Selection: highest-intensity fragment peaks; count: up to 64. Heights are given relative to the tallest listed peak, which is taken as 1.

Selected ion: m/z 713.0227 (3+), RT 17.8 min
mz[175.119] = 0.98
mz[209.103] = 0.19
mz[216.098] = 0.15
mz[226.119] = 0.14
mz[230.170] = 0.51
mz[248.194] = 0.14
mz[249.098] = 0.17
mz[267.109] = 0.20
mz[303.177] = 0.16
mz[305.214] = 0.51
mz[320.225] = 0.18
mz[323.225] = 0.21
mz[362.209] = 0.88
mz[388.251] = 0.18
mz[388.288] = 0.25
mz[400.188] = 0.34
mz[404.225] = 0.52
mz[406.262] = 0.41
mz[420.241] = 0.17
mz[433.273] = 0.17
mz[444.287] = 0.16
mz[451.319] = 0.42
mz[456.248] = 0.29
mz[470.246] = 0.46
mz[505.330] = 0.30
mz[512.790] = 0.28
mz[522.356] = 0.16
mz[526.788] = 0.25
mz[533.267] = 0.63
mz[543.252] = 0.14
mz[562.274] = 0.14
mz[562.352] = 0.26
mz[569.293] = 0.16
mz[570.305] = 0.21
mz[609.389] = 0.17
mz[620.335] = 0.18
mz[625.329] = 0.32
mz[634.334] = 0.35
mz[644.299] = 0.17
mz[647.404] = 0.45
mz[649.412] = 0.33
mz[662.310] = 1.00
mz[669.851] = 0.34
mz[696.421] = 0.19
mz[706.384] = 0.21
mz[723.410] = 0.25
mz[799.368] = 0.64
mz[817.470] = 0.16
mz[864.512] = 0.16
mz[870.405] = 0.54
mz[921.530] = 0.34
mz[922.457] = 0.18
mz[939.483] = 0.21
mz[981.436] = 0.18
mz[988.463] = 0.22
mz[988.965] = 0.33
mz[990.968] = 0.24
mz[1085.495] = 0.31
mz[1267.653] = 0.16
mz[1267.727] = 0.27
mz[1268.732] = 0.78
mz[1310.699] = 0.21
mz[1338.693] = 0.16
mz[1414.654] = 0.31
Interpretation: [TMTpro]-RFDSELSQAHEETQR (99%)
Modified residues: a TMTpro tag on the N-terminus
Molecular formula: C83[13C]7H142N26[15N]2O32
Theoretical neutral mass: 2136.0520 Da
Mass error: -2.7 ppm
Explained intensity: 57%
Taxon: Rattus norvegicus
Measured neutral mass: 2136.046 Da
Stretches of unproven order: R1-D3, S4-E5
Ion assignments: 175.119: y1 | 209.103: int AH | 216.098: int SQ | 249.098: int HE-H2O | 267.109: int HE | 303.177: y2 | 305.214: intact tag | 362.209: b3++ | 400.188: y6++ | 404.225: y3 | 470.246: b5++ | 526.788: b6++ | 533.267: y4 | 543.252: y9++ | 570.305: b7++ | 625.329: b8-H2O++ | 634.334: b8++ | 644.299: y5-H2O | 662.310: y5 | 669.851: b9++ | 706.384: b3-NH3 | 723.410: b3 | 799.368: y6 | 870.405: y7 | 922.457: b5-NH3 | 939.483: b5 | 981.436: y8-NH3 | 1085.495: y9 | 1267.653: b8 | 1310.699: a9 | 1338.693: b9 | 1414.654: y12

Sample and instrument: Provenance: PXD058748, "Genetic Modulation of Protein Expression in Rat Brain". Sample origin: Rattus norvegicus. Experimental condition: material: whole brain. Digestion of the proteins employed trypsin. MS2 spectra: HCD, acquired on Orbitrap Fusion.